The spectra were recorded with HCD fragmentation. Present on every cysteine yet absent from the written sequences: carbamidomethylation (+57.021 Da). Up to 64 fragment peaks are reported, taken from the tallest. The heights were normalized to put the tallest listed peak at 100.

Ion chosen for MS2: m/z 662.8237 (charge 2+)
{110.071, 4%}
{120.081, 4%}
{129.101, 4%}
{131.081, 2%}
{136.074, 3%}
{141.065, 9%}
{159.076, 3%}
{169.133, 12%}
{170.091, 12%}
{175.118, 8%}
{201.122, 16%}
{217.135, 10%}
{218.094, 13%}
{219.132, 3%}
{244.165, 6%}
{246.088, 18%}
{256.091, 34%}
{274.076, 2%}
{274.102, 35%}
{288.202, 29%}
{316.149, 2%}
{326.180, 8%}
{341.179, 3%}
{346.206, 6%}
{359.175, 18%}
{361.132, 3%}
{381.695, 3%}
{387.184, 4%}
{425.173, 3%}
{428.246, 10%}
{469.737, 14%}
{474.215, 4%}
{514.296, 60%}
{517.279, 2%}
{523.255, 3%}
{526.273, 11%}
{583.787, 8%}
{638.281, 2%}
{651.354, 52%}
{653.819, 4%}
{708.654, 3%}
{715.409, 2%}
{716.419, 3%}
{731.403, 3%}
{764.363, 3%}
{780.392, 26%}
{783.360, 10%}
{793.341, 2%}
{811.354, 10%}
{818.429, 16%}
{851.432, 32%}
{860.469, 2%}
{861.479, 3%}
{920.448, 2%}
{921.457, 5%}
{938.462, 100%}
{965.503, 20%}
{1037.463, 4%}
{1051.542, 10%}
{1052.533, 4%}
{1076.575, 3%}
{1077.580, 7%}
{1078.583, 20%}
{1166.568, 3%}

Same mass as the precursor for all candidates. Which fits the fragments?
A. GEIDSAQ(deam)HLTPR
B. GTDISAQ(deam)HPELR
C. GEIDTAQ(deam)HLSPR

B, i.e. GTDISAQ(deam)HPELR. A count of matched b and y ions gives 1 for A, 18 for B and 1 for C.

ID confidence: confident
Labelled peaks:
110.071 → H immonium
131.081 → a2
141.065 → b2-H2O
159.076 → b2
175.118 → y1
201.122 → internal IS
256.091 → b3-H2O
274.102 → b3
288.202 → y2
316.149 → internal DIS
381.695 → y6-H2O^2
387.184 → b4
425.173 → internal SAQ(deam)H
469.737 → y8^2
474.215 → b5
514.296 → y4
517.279 → y9-H2O^2
526.273 → y9^2
583.787 → y10^2
651.354 → y5
653.819 → prec-H2O^2
780.392 → y6
783.360 → a8
793.341 → b8-H2O
811.354 → b8
851.432 → y7
920.448 → y8-H2O
938.462 → y8
1037.463 → b10
1051.542 → y9
1166.568 → y10